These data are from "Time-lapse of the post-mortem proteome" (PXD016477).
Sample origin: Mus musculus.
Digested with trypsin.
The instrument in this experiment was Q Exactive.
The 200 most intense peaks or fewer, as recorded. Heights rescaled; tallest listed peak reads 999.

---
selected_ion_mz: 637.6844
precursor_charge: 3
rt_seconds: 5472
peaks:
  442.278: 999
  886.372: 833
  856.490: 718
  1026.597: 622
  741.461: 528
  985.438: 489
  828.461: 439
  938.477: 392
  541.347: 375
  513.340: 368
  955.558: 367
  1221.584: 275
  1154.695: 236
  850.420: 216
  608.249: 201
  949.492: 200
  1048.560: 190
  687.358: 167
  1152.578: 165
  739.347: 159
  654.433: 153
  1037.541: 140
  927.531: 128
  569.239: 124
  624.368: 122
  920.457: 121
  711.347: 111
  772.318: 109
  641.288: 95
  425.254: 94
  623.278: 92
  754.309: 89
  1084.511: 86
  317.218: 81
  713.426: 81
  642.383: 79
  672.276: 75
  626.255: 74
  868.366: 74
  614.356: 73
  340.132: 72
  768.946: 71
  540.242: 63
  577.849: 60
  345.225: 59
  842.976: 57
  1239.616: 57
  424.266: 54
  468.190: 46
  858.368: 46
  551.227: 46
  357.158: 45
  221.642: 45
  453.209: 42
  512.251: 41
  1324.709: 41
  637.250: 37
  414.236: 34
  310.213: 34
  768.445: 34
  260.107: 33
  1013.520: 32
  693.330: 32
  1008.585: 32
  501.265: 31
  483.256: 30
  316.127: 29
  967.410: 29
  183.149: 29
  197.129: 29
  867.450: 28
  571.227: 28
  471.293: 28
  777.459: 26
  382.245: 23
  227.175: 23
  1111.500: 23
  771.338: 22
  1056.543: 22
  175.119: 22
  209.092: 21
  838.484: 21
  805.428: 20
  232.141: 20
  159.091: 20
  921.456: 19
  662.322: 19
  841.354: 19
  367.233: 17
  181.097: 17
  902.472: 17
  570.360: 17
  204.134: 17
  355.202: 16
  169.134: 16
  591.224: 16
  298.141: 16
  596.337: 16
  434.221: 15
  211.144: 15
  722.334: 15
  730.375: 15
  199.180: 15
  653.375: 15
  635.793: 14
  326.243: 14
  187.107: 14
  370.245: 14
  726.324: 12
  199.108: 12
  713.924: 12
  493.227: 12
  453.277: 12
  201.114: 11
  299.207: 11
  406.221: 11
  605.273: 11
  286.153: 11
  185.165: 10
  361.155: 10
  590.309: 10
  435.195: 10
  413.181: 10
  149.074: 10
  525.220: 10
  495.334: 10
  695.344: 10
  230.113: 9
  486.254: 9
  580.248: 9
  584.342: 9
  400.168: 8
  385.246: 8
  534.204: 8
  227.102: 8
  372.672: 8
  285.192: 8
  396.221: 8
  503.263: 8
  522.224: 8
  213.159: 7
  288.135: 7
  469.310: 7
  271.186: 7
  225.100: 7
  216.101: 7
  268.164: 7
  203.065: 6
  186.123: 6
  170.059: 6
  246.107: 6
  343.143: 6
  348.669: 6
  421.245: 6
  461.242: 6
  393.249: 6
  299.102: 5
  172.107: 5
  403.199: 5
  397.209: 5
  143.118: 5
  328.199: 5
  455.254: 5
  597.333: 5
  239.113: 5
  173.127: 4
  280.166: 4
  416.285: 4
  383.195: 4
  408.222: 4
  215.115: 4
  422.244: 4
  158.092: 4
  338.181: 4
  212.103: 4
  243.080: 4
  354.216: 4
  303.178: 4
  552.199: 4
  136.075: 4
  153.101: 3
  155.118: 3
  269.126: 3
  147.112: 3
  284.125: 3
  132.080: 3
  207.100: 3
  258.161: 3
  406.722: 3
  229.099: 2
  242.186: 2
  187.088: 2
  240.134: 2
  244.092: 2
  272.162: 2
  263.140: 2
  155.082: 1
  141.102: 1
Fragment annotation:
175.12 → y1
232.14 → y2
345.23 → y3
442.28 → y4
221.64 → y4^2
541.35 → y5
654.43 → y6
741.46 → y7
856.49 → y8
955.56 → y9
1026.60 → y10
1154.70 → y11
577.85 → y11^2
713.43 → y14^2
777.46 → y15^2
842.98 → y16^2
227.10 → b2
158.09 → y1-17
215.12 → y2-17
328.20 → y3-17
424.27 → y4-18
425.25 → y4-17
838.48 → y8-18
1008.59 → y10-18
768.45 → y15-18^2
768.95 → y15-17^2
209.09 → b2-18
340.13 → b3-18
468.19 → b4-18
569.24 → b5-18
626.26 → b6-18
739.35 → b7-18
434.22 → b8-18^2
938.48 → b9-18
1037.54 → b10-18
1152.58 → b11-18
1239.62 → b12-18
199.11 → a2
169.13 → internal VP-28
183.15 → internal PI-28
185.17 → internal LV-28
197.13 → internal VP
203.07 → internal DS
211.14 → internal PI
212.10 → internal QT-18
213.16 → internal LV
229.10 → internal PM
230.11 → internal QT
242.19 → internal IK
260.11 → internal MQ
268.16 → internal PIG
272.16 → internal TGI
299.21 → internal GIK
310.21 → internal LVP
343.14 → internal MQT-18
357.16 → internal PMQ
361.16 → internal MQT
367.23 → internal VPIG
370.25 → internal GIKA
414.24 → internal KAVD
713.92 → y14^2 iso1
Potential peptides:
- EPMQTGIKAVDSLVPIGR, fairly confident
- EPMQTGLKAVDSLVPIGR, doubtful
Leucine and isoleucine cannot be told apart here.
Modifications: none
Theoretical neutral mass: 1910.0295 Da
Error: +1.0 ppm
Intensity explained: 51%
Bond coverage: 14 of 17
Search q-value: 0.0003
Likely also present: DVTHSTMNVVWEPVLGK (3+, m/z 637.99): y1 147.11, y2 204.13, y3 317.22, y4 416.29, b4 453.21, y5 513.34, b5 540.24, b6 641.29, y6 642.38, y7 828.46, b8 886.37, y8 927.53, b9 985.44, b10 1084.51